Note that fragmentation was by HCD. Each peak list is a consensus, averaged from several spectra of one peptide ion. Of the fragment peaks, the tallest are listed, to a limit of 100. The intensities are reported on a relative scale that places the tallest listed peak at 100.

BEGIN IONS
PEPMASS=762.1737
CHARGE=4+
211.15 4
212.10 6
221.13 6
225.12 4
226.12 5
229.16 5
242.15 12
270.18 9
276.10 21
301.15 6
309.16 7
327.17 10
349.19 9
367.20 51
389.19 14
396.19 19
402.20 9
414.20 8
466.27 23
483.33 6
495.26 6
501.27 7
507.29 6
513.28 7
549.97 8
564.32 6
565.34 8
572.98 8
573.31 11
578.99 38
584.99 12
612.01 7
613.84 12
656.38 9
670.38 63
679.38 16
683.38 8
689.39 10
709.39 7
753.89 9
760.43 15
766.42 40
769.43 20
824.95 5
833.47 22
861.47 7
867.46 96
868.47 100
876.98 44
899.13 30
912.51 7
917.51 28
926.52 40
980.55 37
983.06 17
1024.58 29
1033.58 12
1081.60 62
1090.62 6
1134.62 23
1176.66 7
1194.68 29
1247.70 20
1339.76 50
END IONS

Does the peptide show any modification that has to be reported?
None to report.

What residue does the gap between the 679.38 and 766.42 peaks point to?
It works out to 87.04, which fits serine (S) (residue mass 87.03).

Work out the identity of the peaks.
m/z 367.20: y3
m/z 466.27: y4
m/z 565.34: y5
m/z 679.38: y6
m/z 766.42: y7
m/z 867.46: y8
m/z 980.55: y9
m/z 1081.60: y10
m/z 1194.68: y11
m/z 242.15: b2
m/z 483.33: b4
m/z 613.84: b10 2+
m/z 1339.76: b11
m/z 670.38: b11 2+
m/z 769.43: b13 2+
m/z 833.47: b14 2+
m/z 876.98: b15 2+
m/z 584.99: b15 3+
m/z 926.52: b16 2+
m/z 983.06: b17 2+
m/z 1033.58: b18 2+
m/z 689.39: b18 3+
m/z 349.19: y3-H2O
m/z 1176.66: y11-H2O
m/z 225.12: b2-NH3
m/z 760.43: b13-H2O 2+
m/z 824.95: b14-NH3 2+
m/z 868.47: b15-NH3 2+
m/z 917.51: b16-H2O 2+
m/z 1024.58: b18-H2O 2+
m/z 211.15: int(IP)
m/z 301.15: int(SNV)
m/z 309.16: int(PTQ-H2O)
m/z 327.17: int(PTQ)
m/z 402.20: int(TSNV)
m/z 414.20: int(PTQS)

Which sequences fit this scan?
IQKLHTYRDAIPTQSVLTITSNVVYGK
How sure: 0.99